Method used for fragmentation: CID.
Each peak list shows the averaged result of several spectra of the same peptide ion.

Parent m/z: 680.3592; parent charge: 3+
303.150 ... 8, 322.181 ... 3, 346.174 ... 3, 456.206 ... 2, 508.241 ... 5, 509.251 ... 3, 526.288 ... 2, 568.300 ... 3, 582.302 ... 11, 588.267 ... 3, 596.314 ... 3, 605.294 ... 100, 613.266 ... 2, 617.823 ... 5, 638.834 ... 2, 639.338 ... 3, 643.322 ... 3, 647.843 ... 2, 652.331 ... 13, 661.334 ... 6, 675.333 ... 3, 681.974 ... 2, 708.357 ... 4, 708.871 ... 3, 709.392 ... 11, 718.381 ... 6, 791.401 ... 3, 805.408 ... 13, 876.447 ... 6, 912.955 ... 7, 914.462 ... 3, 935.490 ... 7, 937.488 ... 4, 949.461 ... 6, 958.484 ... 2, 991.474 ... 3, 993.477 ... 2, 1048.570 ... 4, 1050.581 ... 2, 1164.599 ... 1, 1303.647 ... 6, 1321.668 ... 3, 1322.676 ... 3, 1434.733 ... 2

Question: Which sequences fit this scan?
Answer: TLMLHLPELDASIPGEFR
Match confidence: almost certain, 99%

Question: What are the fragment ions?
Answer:
- y5++, 303.15
- y2+, 322.18
- b3+, 346.17
- y4+, 508.24
- y4+ M+1, 509.25
- b10++, 582.30
- y5-NH3+, 588.27
- b5+, 596.31
- y5+, 605.29
- internal PELDAS, 613.27
- b11++, 617.82
- b12-H2O++, 652.33
- b12++, 661.33
- b13-H2O++, 708.87
- b6+, 709.39
- y6+, 718.38
- y7+, 805.41
- y8+, 876.45
- y16++, 912.96
- b8+, 935.49
- y9+, 991.47
- b9+, 1048.57
- b12-H2O+, 1303.65
- b12+, 1321.67
- b12+ M+1, 1322.68
- b13+, 1434.73

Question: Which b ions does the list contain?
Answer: b3, b5, b6, b8, b9, b10, b11, b12 and b13.

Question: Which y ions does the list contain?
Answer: y2, y4, y5, y6, y7, y8, y9 and y16.